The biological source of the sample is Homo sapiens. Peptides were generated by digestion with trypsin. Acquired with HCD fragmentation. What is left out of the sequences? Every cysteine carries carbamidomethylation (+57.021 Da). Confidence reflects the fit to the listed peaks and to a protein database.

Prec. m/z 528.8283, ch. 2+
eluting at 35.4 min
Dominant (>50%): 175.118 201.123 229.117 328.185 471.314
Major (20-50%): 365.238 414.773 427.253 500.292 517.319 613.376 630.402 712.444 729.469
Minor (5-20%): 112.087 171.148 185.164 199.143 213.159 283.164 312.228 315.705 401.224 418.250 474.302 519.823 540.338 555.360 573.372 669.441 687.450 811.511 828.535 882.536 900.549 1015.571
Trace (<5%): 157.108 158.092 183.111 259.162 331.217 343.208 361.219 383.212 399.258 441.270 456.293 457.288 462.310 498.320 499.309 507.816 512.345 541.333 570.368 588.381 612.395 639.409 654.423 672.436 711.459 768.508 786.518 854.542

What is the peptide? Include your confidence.
DLVVLVSRR
ID confidence: 0.99

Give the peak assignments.
175.118: y(1) | 331.217: y(2) | 418.250: y(3) | 517.319: y(4) | 259.162: y(4)++ | 630.402: y(5) | 315.705: y(5)++ | 729.469: y(6) | 365.238: y(6)++ | 828.535: y(7) | 414.773: y(7)++ | 471.314: y(8)++ | 229.117: b(2) | 328.185: b(3) | 427.253: b(4) | 540.338: b(5) | 639.409: b(6) | 882.536: b(8) | 157.108: y(1)-H2O | 158.092: y(1)-NH3 | 401.224: y(3)-NH3 | 499.309: y(4)-H2O | 500.292: y(4)-NH3 | 612.395: y(5)-H2O | 613.376: y(5)-NH3 | 711.459: y(6)-H2O | 712.444: y(6)-NH3 | 811.511: y(7)-NH3 | 462.310: y(8)-H2O++ | 201.123: a(2) | 399.258: a(4) | 512.345: a(5) | 854.542: a(8) | 519.823: parent-H2O++ | 171.148: int. VV-CO | 185.164: int. LV-CO | 199.143: int. VV | 213.159: int. LV | 312.228: int. LVV | 343.208: int. VSR | 456.293: int. LVSR | 112.087: R-NH3 immonium

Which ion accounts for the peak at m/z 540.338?
mz=540.338; ion=b(5); description=the first 5 residues (DLVVL), charge 1+

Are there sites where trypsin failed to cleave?
Yes; the enzyme missed 1, after R8.

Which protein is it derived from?
Acetyl-coenzyme A thioesterase (ACOT12, Q8WYK0), residues 450 to 458.

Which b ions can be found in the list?
b2, b3, b4, b5, b6 and b8.